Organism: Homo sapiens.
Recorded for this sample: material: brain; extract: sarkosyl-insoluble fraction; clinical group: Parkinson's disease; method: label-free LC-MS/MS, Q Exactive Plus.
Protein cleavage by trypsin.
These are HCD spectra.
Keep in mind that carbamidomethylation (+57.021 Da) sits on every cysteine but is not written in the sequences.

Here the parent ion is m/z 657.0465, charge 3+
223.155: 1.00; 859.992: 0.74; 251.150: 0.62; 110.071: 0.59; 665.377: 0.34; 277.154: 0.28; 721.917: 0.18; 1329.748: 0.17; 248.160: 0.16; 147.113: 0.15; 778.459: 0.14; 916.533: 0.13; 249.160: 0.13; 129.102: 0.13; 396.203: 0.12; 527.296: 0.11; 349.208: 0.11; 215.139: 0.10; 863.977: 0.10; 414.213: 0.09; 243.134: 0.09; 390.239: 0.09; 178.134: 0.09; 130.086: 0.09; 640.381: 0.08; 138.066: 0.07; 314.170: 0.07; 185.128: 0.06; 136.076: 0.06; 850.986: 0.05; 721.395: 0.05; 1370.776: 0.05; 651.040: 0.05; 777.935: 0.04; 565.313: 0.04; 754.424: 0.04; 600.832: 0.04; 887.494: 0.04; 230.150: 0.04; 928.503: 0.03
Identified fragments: 223.155 [a(2)], 859.992 [y(16) 2+], 251.150 [b(2)], 110.071 [immonium H], 665.377 [y(13) 2+], 277.154 [int. IY], 721.917 [y(14) 2+], 1329.748 [y(13)], 248.160 [y(2)], 147.113 [y(1)], 778.459 [y(15) 2+], 916.533 [y(17) 2+], 249.160 [int. IY-CO], 129.102 [y(1)-H2O], 396.203 [b(3)-H2O], 527.296 [b(4)], 349.208 [y(3)], 215.139 [int. LT], 414.213 [b(3)], 390.239 [int. IYL], 130.086 [y(1)-NH3], 640.381 [b(5)], 136.076 [immonium Y], 850.986 [y(16)-H2O 2+], 651.040 [precursor-H2O 3+], 754.424 [b(14) 2+], 230.150 [y(2)-H2O]
Hits:
1. HIYLLPSGRINVSGLTTK	99%
PTMs: none
Calculated mass: 1968.1156 Da
Matched intensity: 88%
Bond coverage: 9 of 17
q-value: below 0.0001
Organism: Homo sapiens
Neutral mass: 1968.118 Da
Residues whose order the peaks leave open: P6-G14